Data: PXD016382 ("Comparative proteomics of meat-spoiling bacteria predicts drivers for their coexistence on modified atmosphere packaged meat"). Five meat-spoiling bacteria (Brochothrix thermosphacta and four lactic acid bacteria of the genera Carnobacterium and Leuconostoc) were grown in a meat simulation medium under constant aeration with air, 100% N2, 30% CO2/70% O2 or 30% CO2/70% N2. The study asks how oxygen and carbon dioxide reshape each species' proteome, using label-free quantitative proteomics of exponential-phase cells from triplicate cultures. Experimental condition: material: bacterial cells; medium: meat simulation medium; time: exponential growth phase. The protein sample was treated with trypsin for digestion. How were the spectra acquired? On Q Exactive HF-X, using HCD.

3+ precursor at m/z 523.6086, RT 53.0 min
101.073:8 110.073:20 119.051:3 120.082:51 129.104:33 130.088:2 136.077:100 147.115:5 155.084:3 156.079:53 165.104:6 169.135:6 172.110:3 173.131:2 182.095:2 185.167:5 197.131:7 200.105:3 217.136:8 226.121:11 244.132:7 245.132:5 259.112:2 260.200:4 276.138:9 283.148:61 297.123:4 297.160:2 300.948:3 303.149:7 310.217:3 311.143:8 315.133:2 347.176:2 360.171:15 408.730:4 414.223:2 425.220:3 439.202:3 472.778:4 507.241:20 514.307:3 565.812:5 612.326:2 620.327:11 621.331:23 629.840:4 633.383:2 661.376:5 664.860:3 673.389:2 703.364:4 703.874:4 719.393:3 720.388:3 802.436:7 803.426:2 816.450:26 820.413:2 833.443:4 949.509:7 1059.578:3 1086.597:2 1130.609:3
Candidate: YFQADKPVIFGFH (prob. 99%)
Mods: none | Elemental formula: C78H105N17O18 | Mass error: +13.8 ppm | Share of listed intensity explained: 77% | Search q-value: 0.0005 | Precursor neutral mass: 1567.804 Da | Specificity: one end was not made by the enzyme | Order taken from the database: Y1-F2
Interpreted peaks: y1 156.079, y2 303.149, y3 360.171, y4 507.241, y5 620.327, y6 719.393, y7 816.450, y7++ 408.730, y8++ 472.778, y9 1059.578, y10 1130.609, y10++ 565.812, y11++ 629.840, b2 311.143, b3 439.202, y11-NH3++ 621.331, a2 283.148, internal-PV-CO 169.135, internal-QA-CO 172.110, internal-PV 197.131, internal-QA 200.105, internal-DK 244.132, internal-FQ 276.138, internal-PVI 310.217, internal-QAD 315.133, internal-FQA 347.176, internal-PVIFG 514.307, internal-PVIFGF 661.376, imm Q 101.073, imm H 110.073, imm F 120.082, imm Y 136.077